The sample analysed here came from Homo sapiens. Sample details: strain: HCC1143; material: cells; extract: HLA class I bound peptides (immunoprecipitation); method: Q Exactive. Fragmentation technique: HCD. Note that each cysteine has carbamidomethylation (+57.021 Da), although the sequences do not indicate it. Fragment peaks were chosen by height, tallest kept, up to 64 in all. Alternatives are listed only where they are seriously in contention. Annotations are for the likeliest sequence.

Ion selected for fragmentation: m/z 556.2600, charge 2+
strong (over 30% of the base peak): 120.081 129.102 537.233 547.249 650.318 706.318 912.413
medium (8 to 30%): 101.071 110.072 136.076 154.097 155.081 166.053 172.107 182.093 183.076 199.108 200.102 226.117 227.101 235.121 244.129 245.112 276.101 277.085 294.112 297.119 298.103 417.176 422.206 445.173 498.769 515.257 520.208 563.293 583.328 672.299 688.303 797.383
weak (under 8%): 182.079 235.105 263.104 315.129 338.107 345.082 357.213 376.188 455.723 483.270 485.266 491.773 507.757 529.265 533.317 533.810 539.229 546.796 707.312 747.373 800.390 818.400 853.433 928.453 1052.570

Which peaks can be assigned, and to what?
a1: 101.071
immonium F: 120.081
y1: 166.053
a2: 172.107
b2-H2O: 182.093
b2-NH3: 183.076
b2: 200.102
internal DK: 244.129
internal DF: 263.104
y2-H2O: 276.101
y2-NH3: 277.085
y2: 294.112
b3-H2O: 297.119
b3-NH3: 298.103
b3: 315.129
internal LDK: 357.213
internal DFL: 376.188
y3: 422.206
b4-NH3: 445.173
y4-NH3: 520.208
y4: 537.233
precursor-H2O²⁺: 547.249
y5: 650.318
b6-H2O: 672.299
y6: 797.383
b7-H2O: 800.390
b7: 818.400
y7: 912.413
b8-H2O: 928.453

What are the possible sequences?
QADFLDKQM[Oxidation]
Assignment confidence: 99%
Not ruled out: -

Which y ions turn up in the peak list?
y1, y2, y3, y4, y5, y6 and y7.